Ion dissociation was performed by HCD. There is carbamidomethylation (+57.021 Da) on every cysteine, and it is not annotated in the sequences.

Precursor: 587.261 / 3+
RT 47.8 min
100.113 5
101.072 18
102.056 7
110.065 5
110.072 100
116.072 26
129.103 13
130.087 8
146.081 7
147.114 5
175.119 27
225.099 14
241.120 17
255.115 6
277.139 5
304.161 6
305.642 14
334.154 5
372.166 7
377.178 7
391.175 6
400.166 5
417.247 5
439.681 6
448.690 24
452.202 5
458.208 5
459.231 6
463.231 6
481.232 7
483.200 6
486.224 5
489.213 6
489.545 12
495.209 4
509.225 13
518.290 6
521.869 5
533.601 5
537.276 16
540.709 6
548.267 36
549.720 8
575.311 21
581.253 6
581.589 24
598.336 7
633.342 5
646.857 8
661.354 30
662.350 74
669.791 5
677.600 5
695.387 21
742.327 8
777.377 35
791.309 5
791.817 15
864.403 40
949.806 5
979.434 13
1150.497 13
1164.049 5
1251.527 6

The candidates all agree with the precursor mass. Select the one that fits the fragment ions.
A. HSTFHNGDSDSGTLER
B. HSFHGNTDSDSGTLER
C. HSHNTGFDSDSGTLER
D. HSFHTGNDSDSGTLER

HSFHTGNDSDSGTLER (D). Matched b and y ions by option: 15 for A, 17 for B, 13 for C and 20 for D.

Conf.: very high, 99%
Assignments:
* 110.07 = imm H
* 662.35 = y6
* 864.40 = y8
* 777.38 = y7
* 175.12 = y1
* 581.59 = precursor-NH3+++
* 448.69 = b8++
* 575.31 = y5
* 305.64 = b5++
* 225.10 = b2
* 509.23 = b4
* 979.43 = y9
* 1150.50 = y11
* 549.72 = b10++
* 481.23 = a4
* 372.17 = b3
* 102.06 = imm E
* 1251.53 = y12
* 255.12 = b4++
* 391.18 = b7++
* 439.68 = b8-H2O++
* 540.71 = b10-H2O++
* 581.25 = precursor-H2O+++
* 304.16 = y2
* 518.29 = y4
* 483.20 = b9-H2O++
* 417.25 = y3
* 334.15 = b6++